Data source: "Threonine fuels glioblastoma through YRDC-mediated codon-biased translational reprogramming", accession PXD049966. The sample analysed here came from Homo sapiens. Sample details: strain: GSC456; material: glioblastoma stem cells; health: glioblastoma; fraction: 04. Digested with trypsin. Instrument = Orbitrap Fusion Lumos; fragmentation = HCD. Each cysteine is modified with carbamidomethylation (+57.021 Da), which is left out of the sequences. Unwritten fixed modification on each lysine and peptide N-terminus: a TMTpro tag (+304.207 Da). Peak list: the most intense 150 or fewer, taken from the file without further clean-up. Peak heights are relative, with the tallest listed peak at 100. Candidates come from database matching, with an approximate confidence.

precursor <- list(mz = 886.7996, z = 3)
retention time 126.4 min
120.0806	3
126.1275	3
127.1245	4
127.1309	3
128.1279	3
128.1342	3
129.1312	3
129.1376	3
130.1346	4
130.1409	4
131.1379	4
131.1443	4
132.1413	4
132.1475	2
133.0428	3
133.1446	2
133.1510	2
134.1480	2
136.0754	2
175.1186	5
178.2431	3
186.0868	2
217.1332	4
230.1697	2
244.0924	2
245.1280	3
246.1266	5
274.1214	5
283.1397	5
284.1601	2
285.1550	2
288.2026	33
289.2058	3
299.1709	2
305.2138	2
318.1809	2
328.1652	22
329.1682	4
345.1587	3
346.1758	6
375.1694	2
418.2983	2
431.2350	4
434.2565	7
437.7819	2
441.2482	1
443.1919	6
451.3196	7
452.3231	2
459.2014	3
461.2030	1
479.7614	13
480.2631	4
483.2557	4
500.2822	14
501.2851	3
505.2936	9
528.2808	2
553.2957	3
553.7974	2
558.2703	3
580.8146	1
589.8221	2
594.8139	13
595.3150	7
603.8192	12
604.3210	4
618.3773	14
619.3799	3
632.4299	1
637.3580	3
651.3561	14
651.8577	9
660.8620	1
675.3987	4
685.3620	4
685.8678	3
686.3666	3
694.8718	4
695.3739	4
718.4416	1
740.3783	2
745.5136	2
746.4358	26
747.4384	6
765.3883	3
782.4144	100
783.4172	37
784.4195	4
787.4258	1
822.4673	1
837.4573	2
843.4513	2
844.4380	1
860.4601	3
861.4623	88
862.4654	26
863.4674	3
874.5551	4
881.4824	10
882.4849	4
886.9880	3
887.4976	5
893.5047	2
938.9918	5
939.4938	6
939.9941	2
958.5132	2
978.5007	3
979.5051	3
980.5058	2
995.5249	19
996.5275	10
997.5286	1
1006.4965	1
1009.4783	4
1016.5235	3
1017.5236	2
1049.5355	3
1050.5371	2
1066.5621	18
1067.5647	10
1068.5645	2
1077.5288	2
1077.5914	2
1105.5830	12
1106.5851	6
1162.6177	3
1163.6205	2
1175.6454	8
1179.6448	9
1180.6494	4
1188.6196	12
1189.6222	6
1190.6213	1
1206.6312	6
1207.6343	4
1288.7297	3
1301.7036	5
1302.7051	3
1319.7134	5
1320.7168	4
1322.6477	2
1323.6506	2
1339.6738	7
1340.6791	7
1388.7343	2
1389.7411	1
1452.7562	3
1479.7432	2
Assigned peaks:
120.0806 imm(F)
126.1275 tag reporter
127.1245 tag reporter
127.1309 tag reporter
128.1279 tag reporter
128.1342 tag reporter
129.1312 tag reporter
129.1376 tag reporter
130.1346 tag reporter
130.1409 tag reporter
131.1379 tag reporter
131.1443 tag reporter
132.1413 tag reporter
132.1475 tag reporter
133.0428 imm(C(cam))
133.1446 tag reporter
133.1510 tag reporter
134.1480 tag reporter
175.1186 y1
186.0868 internal-AN
217.1332 internal-PF-CO
244.0924 internal-QD
245.1280 internal-PF
246.1266 internal-LC-CO
274.1214 internal-LC
283.1397 internal-PGQ
285.1550 internal-ANV
288.2026 y2
289.2058 y2 13C
299.1709 internal-LAN
305.2138 cleaved tag
328.1652 internal-PFT-H2O
329.1682 internal-PFT-H2O 13C
345.1587 internal-CLA
346.1758 internal-PFT
375.1694 internal-TLC
434.2565 b1
441.2482 y8(2+)
459.2014 internal-CLAN
461.2030 internal-DPFT
483.2557 y4-NH3
500.2822 y4
501.2851 y4 13C
505.2936 b2
618.3773 b3
619.3799 b3 13C
685.3620 y6
718.4416 a4
746.4358 b4
747.4384 b4 13C
765.3883 y7-NH3
782.4144 y7
783.4172 y7 13C
784.4195 y7 13C2
843.4513 b5-H2O
844.4380 b5-NH3
861.4623 b5
862.4654 b5 13C
863.4674 b5 13C2
881.4824 y8
882.4849 y8 13C
958.5132 b6
978.5007 y9-NH3
979.5051 y9-NH3 13C
980.5058 y9-NH3 13C2
995.5249 y9
996.5275 y9 13C
997.5286 y9 13C2
1049.5355 y10-NH3
1050.5371 y10-NH3 13C
1066.5621 y10
1067.5647 y10 13C
1068.5645 y10 13C2
1077.5914 a7
1105.5830 b7
1106.5851 b7 13C
1162.6177 y11-NH3
1163.6205 y11-NH3 13C
1179.6448 y11
1180.6494 y11 13C
1188.6196 b8-H2O
1189.6222 b8-H2O 13C
1190.6213 b8-H2O 13C2
1206.6312 b8
1207.6343 b8 13C
1301.7036 b9-H2O
1302.7051 b9-H2O 13C
1319.7134 b9
1320.7168 b9 13C
1322.6477 y12-NH3
1323.6506 y12-NH3 13C
1339.6738 y12
1340.6791 y12 13C
1452.7562 y13
1479.7432 b10
Top hit: EALQDPFTLCLANVPGQPDLR (prob. 99%)
PTMs: only the fixed ones | Chemical formula: C111[13C]7H189N29[15N]2O36S | Matched intensity: 78% | Bonds covered: 18 of 20 | Organism: Homo sapiens | Stretches of unproven order: G16-Q17, P18-D19